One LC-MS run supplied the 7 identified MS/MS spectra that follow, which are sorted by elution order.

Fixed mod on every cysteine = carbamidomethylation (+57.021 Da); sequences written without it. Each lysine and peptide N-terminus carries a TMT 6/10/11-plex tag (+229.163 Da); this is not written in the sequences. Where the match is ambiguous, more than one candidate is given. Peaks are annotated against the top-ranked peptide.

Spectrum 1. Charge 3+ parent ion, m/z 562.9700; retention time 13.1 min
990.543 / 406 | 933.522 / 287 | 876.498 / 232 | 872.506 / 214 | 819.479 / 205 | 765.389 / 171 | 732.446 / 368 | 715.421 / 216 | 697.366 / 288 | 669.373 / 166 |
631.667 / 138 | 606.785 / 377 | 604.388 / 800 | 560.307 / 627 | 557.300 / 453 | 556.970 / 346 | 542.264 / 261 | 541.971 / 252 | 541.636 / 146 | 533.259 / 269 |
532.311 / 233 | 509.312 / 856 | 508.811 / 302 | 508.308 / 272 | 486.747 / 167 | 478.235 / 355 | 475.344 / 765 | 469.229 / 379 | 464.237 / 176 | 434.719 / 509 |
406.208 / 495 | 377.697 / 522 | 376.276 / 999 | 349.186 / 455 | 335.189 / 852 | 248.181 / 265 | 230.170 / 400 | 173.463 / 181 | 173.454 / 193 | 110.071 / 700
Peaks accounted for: y1+ +K = 376.28, y2+ +V = 475.34, y3+ +E = 604.39, y4+ +Q = 732.45, y5+ +S = 819.48, y6+ +G = 876.50, y7+ +G = 933.52, y8+ +G = 990.54, b3+ +LGC = 560.31, b4+ +H = 697.37, b4++ = 349.19, b5++ +G = 377.70, b6++ +G = 406.21, b7++ +G = 434.72, b8++ +S = 478.24, b9++ +Q = 542.26, b10++ +E = 606.79, y4-NH3+ = 715.42, b8-H2O++ = 469.23, b9-H2O++ = 533.26, a3+ = 532.31, a4+ = 669.37, p-H2O+++ = 556.97, p-NH3+++ = 557.30, imm. H = 110.07, intact tag = 230.17
Hits:
1. LGCHGGGSQEVK: 99%
Mods: only the fixed ones; Share of listed intensity explained: 73%

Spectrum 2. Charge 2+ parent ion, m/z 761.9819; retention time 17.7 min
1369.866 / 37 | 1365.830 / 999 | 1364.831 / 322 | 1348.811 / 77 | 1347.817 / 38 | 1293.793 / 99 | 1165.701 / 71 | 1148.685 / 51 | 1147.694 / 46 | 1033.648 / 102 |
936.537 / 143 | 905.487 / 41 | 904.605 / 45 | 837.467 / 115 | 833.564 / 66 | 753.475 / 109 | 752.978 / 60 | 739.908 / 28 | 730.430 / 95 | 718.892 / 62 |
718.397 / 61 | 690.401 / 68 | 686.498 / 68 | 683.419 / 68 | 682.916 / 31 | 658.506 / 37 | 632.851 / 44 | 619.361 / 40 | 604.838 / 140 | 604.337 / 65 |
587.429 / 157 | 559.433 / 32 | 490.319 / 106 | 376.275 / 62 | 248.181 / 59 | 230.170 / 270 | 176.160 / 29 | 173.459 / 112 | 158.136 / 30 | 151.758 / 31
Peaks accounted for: y1+ +K = 376.28, y2+ +N = 490.32, y3+ +E = 619.36, y4+ +A = 690.40, y5+ +F = 837.47, y6+ +V = 936.54, b1+ +K = 587.43, b2+ +V = 686.50, b3+ +F = 833.56, b4+ +A = 904.61, b5+ +E = 1033.65, b6+ +N = 1147.69, a1+ = 559.43, a2+ = 658.51, p-H2O++ = 752.98, p-NH3++ = 753.48, intact tag = 230.17
Hits:
1. KVFAENK: 99%
Mods: only the fixed ones; Share of listed intensity explained: 37%

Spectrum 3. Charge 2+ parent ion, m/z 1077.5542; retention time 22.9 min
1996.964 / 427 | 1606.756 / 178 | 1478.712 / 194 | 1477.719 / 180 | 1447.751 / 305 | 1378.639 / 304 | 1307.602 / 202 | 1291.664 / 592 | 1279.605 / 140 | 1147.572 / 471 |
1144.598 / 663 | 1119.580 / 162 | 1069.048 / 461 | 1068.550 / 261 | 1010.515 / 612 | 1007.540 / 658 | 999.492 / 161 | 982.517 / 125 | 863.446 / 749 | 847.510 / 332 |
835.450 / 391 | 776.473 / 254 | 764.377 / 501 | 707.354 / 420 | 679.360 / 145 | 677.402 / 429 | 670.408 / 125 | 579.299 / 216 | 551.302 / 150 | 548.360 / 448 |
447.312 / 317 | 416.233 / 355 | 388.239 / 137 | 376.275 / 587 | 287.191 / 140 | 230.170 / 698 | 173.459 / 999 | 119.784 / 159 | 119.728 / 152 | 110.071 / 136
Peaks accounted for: y1+ +K = 376.28, y2+ +A = 447.31, y3+ +T = 548.36, y4+ +E = 677.40, y5+ +V = 776.47, y6+ +A = 847.51, y7+ +C = 1007.54, y8+ +H = 1144.60, y9+ +F = 1291.66, y11+ +GV = 1447.75, b1+ +G = 287.19, b2+ +E = 416.23, b3+ +Y = 579.30, b4+ +Q = 707.35, b5+ +G = 764.38, b6+ +V = 863.45, b7+ +F = 1010.52, b8+ +H = 1147.57, b9+ +C = 1307.60, b10+ +A = 1378.64, b11+ +V = 1477.72, b12+ +E = 1606.76, a2+ = 388.24, a3+ = 551.30, a4+ = 679.36, a6+ = 835.45, a7+ = 982.52, a8+ = 1119.58, a9+ = 1279.61, p-H2O++ = 1068.55, p-NH3++ = 1069.05, imm. H = 110.07, intact tag = 230.17, b11+ 13C = 1478.71
Hits:
1. GEYQGVFHCAVETAK: 99%
Mods: only the fixed ones; Share of listed intensity explained: 85%

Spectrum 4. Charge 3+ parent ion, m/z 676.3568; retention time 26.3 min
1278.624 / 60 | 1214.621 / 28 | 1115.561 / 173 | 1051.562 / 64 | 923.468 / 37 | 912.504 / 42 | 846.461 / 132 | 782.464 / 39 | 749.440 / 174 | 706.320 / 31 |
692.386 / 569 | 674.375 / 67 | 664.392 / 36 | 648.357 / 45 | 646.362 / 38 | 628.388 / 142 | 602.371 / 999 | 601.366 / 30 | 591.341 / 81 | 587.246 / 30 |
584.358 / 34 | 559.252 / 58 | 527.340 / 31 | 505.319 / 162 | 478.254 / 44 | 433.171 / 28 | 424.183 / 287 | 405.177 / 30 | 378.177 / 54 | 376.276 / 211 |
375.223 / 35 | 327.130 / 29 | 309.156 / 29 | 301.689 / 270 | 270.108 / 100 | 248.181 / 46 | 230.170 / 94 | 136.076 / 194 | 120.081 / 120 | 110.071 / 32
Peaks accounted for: y1+ +K = 376.28, y2+ +E = 505.32, y3+ +P = 602.37, y3++ = 301.69, y4+ +F = 749.44, y4++ = 375.22, y5+ +Y = 912.50, b2+ +TM[Oxidation] = 478.25, b3+ +L = 591.34, b4+ +T = 692.39, b6+ +PG = 846.46, b9+ +PGD = 1115.56, b10+ +Y = 1278.62, y3-H2O+ = 584.36, b3-CH4SO+ = 527.34, b4-CH4SO+ = 628.39, b4-H2O+ = 674.38, b6-CH4SO+ = 782.46, b9-CH4SO+ = 1051.56, b10-CH4SO+ = 1214.62, a4+ = 664.39, int PGD = 270.11, int PGPG = 309.16, int GPGD = 327.13, int PGPGD = 424.18, int PGDY = 433.17, int PGPGDY = 587.25, imm. F = 120.08, imm. Y = 136.08, intact tag = 230.17
Hits:
1. TM[Oxidation]LTPGPGDYFPEK: 99%
Mods: oxidation on M2; Share of listed intensity explained: 91%

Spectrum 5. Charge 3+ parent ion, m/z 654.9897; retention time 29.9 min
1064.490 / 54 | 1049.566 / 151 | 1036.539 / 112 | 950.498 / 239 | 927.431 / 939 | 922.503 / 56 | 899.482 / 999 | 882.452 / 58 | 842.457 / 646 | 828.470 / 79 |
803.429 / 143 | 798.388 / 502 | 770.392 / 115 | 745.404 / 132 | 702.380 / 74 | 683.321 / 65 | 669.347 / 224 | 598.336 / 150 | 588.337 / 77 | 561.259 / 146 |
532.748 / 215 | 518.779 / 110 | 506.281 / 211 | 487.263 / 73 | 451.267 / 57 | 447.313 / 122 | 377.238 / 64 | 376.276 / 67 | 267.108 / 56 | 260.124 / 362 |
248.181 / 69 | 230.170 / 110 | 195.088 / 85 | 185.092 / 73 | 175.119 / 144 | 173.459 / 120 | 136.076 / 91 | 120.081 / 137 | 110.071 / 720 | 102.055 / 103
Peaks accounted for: y1+ +R = 175.12, y3+ +LY = 451.27, y4+ +F = 598.34, y5+ +F = 745.40, y6+ +P = 842.46, y7+ +G = 899.48, y8+ +H = 1036.54, b1+ +F = 377.24, b2+ +E = 506.28, b3+ +Y = 669.35, b4+ +E = 798.39, b5+ +E = 927.43, b6+ +H = 1064.49, b6++ = 532.75, b7++ +G = 561.26, b9++ +PF = 683.32, y7-NH3+ = 882.45, a4+ = 770.39, int HG = 195.09, int EH = 267.11, imm. E = 102.06, imm. H = 110.07, imm. F = 120.08, imm. Y = 136.08, intact tag = 230.17
Hits:
1. FEYEEHGPFFLYR: 99%
Mods: only the fixed ones; Share of listed intensity explained: 77%

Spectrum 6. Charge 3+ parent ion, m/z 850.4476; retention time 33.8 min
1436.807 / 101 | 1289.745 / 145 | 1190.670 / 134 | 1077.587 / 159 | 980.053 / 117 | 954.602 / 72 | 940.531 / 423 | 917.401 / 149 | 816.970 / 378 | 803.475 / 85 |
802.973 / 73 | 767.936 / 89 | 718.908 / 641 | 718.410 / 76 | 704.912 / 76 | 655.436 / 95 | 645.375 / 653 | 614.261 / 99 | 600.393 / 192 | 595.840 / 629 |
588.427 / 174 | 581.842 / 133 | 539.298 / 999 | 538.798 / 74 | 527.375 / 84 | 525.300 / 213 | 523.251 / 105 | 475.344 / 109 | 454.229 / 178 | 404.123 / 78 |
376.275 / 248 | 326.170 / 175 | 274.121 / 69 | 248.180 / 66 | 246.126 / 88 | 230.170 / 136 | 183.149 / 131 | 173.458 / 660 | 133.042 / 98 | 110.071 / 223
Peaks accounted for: y8+ = 917.40, b4+ = 600.39, b7+ +PEN = 940.53, b8+ +H = 1077.59, b8++ = 539.30, b9+ +I = 1190.67, b9++ = 595.84, b10+ +V = 1289.75, b10++ = 645.38, b11+ +F = 1436.81, b11++ = 718.91, b13++ +PV = 816.97, int CI-CO = 246.13, int CI = 274.12, int PID = 326.17, int DQC = 404.12, int LPEN = 454.23, int PIDQC = 614.26, imm. H = 110.07, imm. C(cam) = 133.04, intact tag = 230.17
Hits:
1. SLGLPENHIVFPVPIDQCIDG: 90%
Mods: only the fixed ones; Share of listed intensity explained: 68%

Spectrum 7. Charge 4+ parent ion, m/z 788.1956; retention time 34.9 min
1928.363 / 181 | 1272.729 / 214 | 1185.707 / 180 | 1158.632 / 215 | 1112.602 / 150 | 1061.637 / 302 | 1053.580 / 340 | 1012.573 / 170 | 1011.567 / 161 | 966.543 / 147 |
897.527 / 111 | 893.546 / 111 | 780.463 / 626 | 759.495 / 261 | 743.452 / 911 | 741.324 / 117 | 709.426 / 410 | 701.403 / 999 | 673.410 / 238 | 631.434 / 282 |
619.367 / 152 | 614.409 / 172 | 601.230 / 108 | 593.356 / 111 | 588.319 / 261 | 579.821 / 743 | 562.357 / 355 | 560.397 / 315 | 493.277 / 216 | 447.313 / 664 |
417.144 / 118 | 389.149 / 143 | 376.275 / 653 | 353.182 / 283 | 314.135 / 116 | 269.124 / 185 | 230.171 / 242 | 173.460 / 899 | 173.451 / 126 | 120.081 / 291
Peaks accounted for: y1+ +K = 376.28, y2+ +A = 447.31, y3+ +I = 560.40, y4+ +A = 631.43, y5+ +Q = 759.50, y9+ = 1185.71, y9++ = 593.36, y10+ +S = 1272.73, b4+ = 614.41, b5+ +E = 743.45, b7+ +PG = 897.53, b8+ +N = 1011.57, b9+ +F = 1158.63, int PGN = 269.12, int SPE = 314.14, imm. F = 120.08, intact tag = 230.17, b8+ 13C = 1012.57
Hits:
1. VSVVEPGNFIAATSLYSPESIQAIAK: 90%
Mods: only the fixed ones; Share of listed intensity explained: 43%

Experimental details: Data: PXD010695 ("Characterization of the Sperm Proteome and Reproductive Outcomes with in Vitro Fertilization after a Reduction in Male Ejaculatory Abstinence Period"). The origin of the sample is Homo sapiens. Proteolytic enzyme: trypsin. Acquired on Orbitrap Fusion with HCD.